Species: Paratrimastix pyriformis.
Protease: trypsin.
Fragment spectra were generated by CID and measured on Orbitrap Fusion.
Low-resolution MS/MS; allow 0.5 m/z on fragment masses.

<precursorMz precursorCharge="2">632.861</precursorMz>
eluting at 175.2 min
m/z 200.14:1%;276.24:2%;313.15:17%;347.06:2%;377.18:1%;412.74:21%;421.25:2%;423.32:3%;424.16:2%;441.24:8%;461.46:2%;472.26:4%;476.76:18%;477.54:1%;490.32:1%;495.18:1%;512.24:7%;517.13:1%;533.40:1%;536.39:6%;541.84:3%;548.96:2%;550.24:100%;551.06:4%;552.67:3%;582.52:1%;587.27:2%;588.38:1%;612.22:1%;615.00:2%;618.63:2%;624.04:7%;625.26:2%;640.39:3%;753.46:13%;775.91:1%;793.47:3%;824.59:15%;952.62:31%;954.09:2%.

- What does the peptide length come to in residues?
  It has 9 residues.

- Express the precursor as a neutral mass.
  1263.707 Da = 2 × (m/z − 1.00728).

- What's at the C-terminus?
  Phenylalanine, symbol F.

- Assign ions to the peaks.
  {"313.15": "y2+ +FF", "441.24": "y3+ +Q", "512.24": "y4+ +A", "793.47": "y7+ +PAL", "472.26": "b2+ +[TMT6plex]-EL", "640.39": "b4+ +PA", "753.46": "b5+ +L", "824.59": "b6+ +A", "952.62": "b7+ +Q", "423.32": "y3-H2O+", "624.04": "parent-H2O++"}

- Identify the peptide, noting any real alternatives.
  [TMT6plex]-ELPALAQFF (confidence 99%)

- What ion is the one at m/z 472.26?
  The ion at m/z 472.26 is b2+, corresponding to the first 2 residues (EL), charge 1+.

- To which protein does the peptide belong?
  Cilia- and flagella-associated protein 61 (PAPYR_197, A0ABQ8UVQ4), residues 152 to 160.

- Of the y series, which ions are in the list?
  y2, y3, y4 and y7.

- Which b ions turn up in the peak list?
  b2, b4, b5, b6 and b7.